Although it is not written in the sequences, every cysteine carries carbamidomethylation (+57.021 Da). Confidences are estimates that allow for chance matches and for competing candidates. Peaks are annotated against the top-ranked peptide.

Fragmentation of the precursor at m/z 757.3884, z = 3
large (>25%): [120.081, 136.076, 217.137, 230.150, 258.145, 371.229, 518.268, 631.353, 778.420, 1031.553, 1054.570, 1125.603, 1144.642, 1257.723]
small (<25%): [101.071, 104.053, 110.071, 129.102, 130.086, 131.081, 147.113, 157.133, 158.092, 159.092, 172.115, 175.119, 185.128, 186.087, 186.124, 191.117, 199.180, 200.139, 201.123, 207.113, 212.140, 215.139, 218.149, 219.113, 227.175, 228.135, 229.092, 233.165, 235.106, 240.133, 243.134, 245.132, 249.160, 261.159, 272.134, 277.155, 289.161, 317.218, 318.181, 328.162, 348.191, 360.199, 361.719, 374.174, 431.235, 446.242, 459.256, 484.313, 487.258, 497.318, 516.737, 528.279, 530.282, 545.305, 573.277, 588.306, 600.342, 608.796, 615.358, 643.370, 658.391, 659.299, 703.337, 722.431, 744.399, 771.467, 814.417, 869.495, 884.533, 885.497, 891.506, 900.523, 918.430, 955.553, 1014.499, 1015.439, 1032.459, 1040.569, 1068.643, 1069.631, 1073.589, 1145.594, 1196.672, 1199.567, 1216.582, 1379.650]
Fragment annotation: 175.119 = y1 +R, 289.161 = y2 +N, 360.199 = y3 +A, 431.235 = y4 +A, 518.268 = y5 +S, 631.353 = y6 +L, 778.420 = y7 +F, 891.506 = y8 +L, 1054.570 = y9 +Y, 1125.603 = y10 +A, 245.132 = b2 +ML, 374.174 = b3 +E, 487.258 = b4 +L, 588.306 = b5 +T, 703.337 = b6 +D, 918.430 = b8 +TN, 1032.459 = b9 +N, 1216.582 = b11 +IA, 1379.650 = b12 +Y, 158.092 = y1-NH3, 272.134 = y2-NH3, 1015.439 = b9-NH3, 1199.567 = b11-NH3, 217.137 = a2, 157.133 = internal IA-CO, 185.128 = internal IA, 186.087 = internal AN, 200.139 = internal NI-CO, 201.123 = internal LS, 207.113 = internal AY-CO, 215.139 = internal LT, 228.135 = internal NI, 229.092 = internal NN, 233.165 = internal LF-CO, 235.106 = internal AY, 243.134 = internal LE, 249.160 = internal YL-CO, 261.159 = internal LF, 277.155 = internal YL, 348.191 = internal IAY, 104.053 = Imm-M, 120.081 = Imm-F, 136.076 = Imm-Y
Hits:
* MLELTDTNNIAYLFLSAANR (99%)
Modified residues: none
Theoretical neutral mass: 2269.1413 Da
Cleavages seen: 17 of 19
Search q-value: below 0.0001
Protein's organism: Mus musculus

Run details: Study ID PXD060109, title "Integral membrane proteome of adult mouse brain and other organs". Species sampled: Mus musculus. Sample conditions: genotype: wild type; material: skeletal muscle; extract: integral membrane fraction (carbonate-extracted); time: adult. Protease used: trypsin.